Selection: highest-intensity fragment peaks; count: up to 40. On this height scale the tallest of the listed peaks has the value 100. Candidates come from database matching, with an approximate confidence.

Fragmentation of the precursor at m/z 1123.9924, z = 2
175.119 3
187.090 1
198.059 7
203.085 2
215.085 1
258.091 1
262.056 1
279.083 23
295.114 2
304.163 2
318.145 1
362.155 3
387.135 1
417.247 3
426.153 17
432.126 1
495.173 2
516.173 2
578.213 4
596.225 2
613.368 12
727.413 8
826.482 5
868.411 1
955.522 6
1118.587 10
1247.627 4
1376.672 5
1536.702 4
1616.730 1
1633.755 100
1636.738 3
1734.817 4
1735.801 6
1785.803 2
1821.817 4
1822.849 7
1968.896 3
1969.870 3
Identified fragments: 175.119 (y1 +R), 304.163 (y2 +E), 417.247 (y3 +L), 613.368 (y5 +PV), 727.413 (y6 +N), 826.482 (y7 +V), 955.522 (y8 +E), 1118.587 (y9 +Y), 1247.627 (y10 +E), 1376.672 (y11 +E), 1536.702 (y12 +C(+57.02)), 1633.755 (y13 +P), 1734.817 (y14 +T), 1968.896 (y16 +FS), 279.083 (b2 +MM(+15.99)), 426.153 (b3 +F), 1616.730 (y13-NH3), 215.085 (b2-CH4SO), 362.155 (b3-CH4SO), 495.173 (b4-H2O), 596.225 (b5-H2O), 258.091 (int(PC(+57.02))), 295.114 (int(M(+15.99)F)), 387.135 (int(PC(+57.02)E)), 516.173 (int(PC(+57.02)EE))
Match: MM(+15.99)FSTPC(+57.02)EEYEVNPVLER
P(correct): 0.80
Close rivals: M(+15.99)MFSTPC(+57.02)EEYEVNPVLER (0.20)
The fragments leave the site open.

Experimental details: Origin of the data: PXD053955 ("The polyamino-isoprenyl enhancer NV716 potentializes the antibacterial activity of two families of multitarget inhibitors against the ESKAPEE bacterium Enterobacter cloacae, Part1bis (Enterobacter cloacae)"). The sample under study is from Enterobacter cloacae. Recorded for this sample: strain: ATCC 23355; material: cell lysate; extract: streptavidin enrichment of click-labelled proteins. Peptides were generated by digestion with trypsin. Analysis was carried out on Q Exactive Plus. Fragments with a clear isotope pattern were recalculated as singly charged ions.